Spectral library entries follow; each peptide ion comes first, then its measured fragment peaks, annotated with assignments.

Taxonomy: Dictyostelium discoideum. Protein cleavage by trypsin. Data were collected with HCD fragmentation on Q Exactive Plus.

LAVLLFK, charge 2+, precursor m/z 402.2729
129.10	14 "y1-H2O"
130.09	7 "y1-NH3"
133.06	6
143.12	5 "internal AV-CO"
147.11	13 "y1"
157.12	2
157.13	46 "a2"
170.97	2
171.11	11 "internal AV"
174.00	5
174.15	100
178.05	5
185.13	45 "b2"
185.16	8 "internal VL-CO"
199.18	5 "internal LL-CO"
200.01	2
207.03	2
207.05	2
210.03	15
213.16	17 "internal VL"
217.99	9
218.02	2
219.08	2
220.93	11
227.18	6 "internal LL"
228.10	2
230.67	2
233.17	2
234.02	5
236.00	8
238.03	5
239.17	5
244.00	5
245.05	2
246.07	2
249.09	2
256.05	5
262.01	7
274.01	10
276.17	4 "y2-H2O"
284.04	2
284.20	21 "b3"
292.03	5
294.18	29 "y2"
302.04	20
310.21	3 "y5 2+"
326.24	6 "internal VLL"
328.03	2
330.08	2
330.26	5
346.03	20
356.13	2
384.05	7
384.10	4
384.16	4
384.24	5
397.28	6 "b4"
407.27	15 "y3"
520.35	25 "y4"
520.42	2
619.42	71 "y5"
619.52	2
690.46	44 "y6"
690.57	2
Confidence: firm

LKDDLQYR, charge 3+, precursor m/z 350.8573
129.10	62
130.09	10
136.08	32 "Y immonium"
143.12	31
147.11	18
155.12	5
157.13	6
158.09	23 "y1-NH3"
171.11	7
175.12	47 "y1"
180.01	15
183.11	14
185.16	22
189.02	25
191.04	5
199.18	5
201.12	10
206.02	4
207.03	74
211.14	6
213.16	6
217.05	39
218.15	5
220.04	4
220.11	6
229.12	4
235.06	63
236.62	14 "b4 2+"
247.11	13
258.15	5
262.09	6
262.96	5
270.66	4
277.11	18
279.17	37
306.11	100
321.15	11 "y2-NH3"
329.18	6
332.20	4
338.18	89 "y2"
345.18	13 "precursor-NH3 3+"
357.21	4 "b3"
359.16	7 "internal KDD"
359.70	5
375.23	5
387.15	11
402.72	4
404.23	5
411.24	4
432.25	14
444.25	6 "a4"
449.21	52 "y3-NH3"
460.73	13 "y7-NH3 2+"
466.24	46 "y3"
469.24	17 "y7 2+"
472.24	33 "b4"
490.26	42
501.24	6
531.31	20
533.31	5
588.27	5
589.33	7
590.30	4
604.34	5
Confidence: firm